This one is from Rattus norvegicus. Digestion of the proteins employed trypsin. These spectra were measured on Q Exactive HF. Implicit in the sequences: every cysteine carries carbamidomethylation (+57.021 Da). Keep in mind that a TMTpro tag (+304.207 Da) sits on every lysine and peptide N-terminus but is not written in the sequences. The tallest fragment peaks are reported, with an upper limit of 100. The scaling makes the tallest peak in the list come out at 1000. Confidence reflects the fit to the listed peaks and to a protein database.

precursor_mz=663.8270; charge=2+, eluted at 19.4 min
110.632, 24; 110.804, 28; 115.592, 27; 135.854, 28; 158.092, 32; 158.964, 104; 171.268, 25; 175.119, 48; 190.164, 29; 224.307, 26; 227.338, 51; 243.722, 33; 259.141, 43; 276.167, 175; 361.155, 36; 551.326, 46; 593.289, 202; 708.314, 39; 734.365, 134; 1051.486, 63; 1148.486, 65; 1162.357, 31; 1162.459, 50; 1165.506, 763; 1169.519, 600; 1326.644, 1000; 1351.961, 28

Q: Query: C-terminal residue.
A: Arginine [R].

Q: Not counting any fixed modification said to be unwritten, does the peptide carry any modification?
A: No, none.

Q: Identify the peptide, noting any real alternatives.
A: GQEDTSETR (confidence 0.99)

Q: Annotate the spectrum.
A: 175.119 is y1+; 276.167 is y2+; 593.289 is y5+; 708.314 is y6+; 734.365 is b4+; 1051.486 is b7+; 158.092 is y1-NH3+; 259.141 is y2-NH3+; 1326.644 is prec+

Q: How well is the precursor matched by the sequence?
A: The m/z should be 663.8265 in theory, so the error is +0.8 ppm.

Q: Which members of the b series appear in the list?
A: b4 and b7.

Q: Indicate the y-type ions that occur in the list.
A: y1, y2, y5 and y6.